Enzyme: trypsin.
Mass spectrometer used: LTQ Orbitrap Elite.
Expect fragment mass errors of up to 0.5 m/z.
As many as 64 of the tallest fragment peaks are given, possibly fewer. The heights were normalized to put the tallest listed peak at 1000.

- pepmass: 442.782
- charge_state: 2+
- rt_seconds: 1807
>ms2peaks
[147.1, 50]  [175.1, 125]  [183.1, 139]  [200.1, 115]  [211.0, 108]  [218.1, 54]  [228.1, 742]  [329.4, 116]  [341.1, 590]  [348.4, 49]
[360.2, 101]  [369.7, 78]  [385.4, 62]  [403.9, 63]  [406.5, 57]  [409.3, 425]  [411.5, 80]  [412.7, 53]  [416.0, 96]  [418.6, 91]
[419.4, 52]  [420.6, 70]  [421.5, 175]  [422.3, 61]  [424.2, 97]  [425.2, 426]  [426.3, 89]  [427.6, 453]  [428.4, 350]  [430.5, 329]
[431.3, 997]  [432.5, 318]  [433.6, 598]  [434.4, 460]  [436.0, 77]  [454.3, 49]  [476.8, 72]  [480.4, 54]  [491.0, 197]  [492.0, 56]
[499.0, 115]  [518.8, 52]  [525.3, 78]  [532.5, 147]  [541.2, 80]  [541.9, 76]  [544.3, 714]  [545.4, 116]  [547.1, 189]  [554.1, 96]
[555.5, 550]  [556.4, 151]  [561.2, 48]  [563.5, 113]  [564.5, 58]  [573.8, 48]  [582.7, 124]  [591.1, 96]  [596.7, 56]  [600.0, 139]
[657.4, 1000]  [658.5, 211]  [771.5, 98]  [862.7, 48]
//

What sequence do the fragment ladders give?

The precursor m/z of 442.782 at charge 2+ translates to a neutral mass of 883.549 Da.

Reading from the C-terminal end, the y series starts at water plus a proton (19.018):
y1 147.1: +128.1 = K/Q
y3 360.2: +213.1 = a gap that may be G + R, or N + V (this step gives no order)
y4 431.3: +71.1 = A
y5 544.3: +113.0 = L/I
y6 657.4: +113.1 = L/I
y7 771.5: +114.1 = N
Taking the last y ion from MH+ leaves 113.1 = L/I

b ladder as read from the N-terminus, with a proton (1.007) as the base:
b2 228.1: +227.1 = a gap that may be A + R, or K/Q + V, or L/I + N (this step gives no order)
b3 341.1: +113.0 = L/I
b4 454.3: +113.2 = L/I
b5 525.3: +71.0 = A
Last b ion to whole peptide (MH+, less water): 341.2 = residues not identified by this step

That gives LNLLA[gap 213.1](K/Q); these steps do not settle the rest. Mass does not tell L from I, so L stands for either.

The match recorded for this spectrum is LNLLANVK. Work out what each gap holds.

NV accounts for the 213.1 gap (calc. 213.111).
Peptide mass: 883.549 Da (calculated).

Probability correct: 0.99
Fragment assignments:
657.4  y6
431.3  y4
228.1  b2
544.3  y5
433.6  p-H2O++
341.1  b3
432.5  y4 iso1
658.5  y6 iso1
329.4  y6++
545.4  y5 iso1
200.1  a2
211.0  b2-NH3
360.2  y3
771.5  y7
525.3  b5
147.1  y1
454.3  b4